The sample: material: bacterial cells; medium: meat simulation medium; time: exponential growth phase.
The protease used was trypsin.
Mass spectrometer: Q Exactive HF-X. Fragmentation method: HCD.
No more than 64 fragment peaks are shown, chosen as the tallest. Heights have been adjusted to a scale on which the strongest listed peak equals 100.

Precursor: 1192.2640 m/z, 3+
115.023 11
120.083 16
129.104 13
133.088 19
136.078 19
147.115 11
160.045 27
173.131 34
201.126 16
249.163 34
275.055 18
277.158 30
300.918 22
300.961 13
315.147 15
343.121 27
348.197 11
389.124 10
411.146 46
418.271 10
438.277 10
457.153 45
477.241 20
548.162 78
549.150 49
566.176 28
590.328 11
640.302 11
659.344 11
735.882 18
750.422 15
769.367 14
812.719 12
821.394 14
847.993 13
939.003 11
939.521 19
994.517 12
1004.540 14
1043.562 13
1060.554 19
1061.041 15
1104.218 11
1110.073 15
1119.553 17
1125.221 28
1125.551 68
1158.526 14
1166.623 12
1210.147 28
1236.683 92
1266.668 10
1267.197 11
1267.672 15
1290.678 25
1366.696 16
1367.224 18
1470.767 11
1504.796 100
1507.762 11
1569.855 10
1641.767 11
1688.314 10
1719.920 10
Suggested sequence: no reliable match
Measured neutral mass: 3573.770 Da